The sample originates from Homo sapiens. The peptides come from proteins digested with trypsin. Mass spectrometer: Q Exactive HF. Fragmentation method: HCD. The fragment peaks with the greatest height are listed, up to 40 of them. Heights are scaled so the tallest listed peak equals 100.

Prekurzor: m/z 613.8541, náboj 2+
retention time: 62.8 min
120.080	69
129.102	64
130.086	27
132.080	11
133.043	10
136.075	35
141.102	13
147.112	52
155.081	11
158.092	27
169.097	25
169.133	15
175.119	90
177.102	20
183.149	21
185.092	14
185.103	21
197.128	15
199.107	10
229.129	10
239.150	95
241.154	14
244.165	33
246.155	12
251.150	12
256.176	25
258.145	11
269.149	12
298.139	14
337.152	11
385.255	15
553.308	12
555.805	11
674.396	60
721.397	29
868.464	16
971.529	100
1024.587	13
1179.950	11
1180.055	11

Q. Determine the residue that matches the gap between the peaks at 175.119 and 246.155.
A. A difference of 71.036 is observed; it matches alanine (A), residue mass 71.037.

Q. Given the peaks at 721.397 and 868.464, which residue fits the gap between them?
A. Peak-to-peak difference 147.067; matches phenylalanine (F), residue mass 147.068.

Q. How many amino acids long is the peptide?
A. It contains 11 residues.

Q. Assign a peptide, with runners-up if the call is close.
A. VRPAEPAFLAR [firm]

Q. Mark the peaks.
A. 971.529 -> y(9) | 239.150 -> b(2)-NH3 | 175.119 -> y(1) | 120.080 -> immonium F | 674.396 -> y(6) | 721.397 -> b(7) | 158.092 -> y(1)-NH3 | 256.176 -> b(2) | 169.097 -> int(PA) | 868.464 -> b(8) | 298.139 -> int(PAE) | 141.102 -> int(PA-CO) | 246.155 -> y(2) | 553.308 -> b(5) | 555.805 -> y(10)-NH3^2 | 229.129 -> y(2)-NH3

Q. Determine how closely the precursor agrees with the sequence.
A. Calculated m/z: 613.8538; error: +0.4 ppm.